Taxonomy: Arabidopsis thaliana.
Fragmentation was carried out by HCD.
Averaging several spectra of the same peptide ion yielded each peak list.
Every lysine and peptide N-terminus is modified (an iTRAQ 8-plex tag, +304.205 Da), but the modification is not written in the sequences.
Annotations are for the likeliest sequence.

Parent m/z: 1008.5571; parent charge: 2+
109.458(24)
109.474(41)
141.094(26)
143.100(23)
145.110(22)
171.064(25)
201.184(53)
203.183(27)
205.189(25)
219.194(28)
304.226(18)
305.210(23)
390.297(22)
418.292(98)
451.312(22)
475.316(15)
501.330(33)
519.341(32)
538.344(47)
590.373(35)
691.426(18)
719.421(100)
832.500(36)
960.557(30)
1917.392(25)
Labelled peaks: 451.31 = y1 +K, 538.34 = y2 +S, 418.29 = b1 +I, 519.34 = b2 +T, 590.37 = b3 +A, 719.42 = b4 +E, 832.50 = b5 +L, 960.56 = b6 +Q, 501.33 = b2-H2O, 390.30 = a1, 691.43 = a4, 305.21 = tag ion
Best hit: ITAELQAASSSDSK, 0.99
Elemental formula: C71[13C]14H146N22[15N]2O31
Monoisotopic mass: 2015.0996 Da
From protein: Beta carbonic anhydrase 2, chloroplastic (BCA2, P42737)
Residues: 106-119
Protein's organism: Arabidopsis thaliana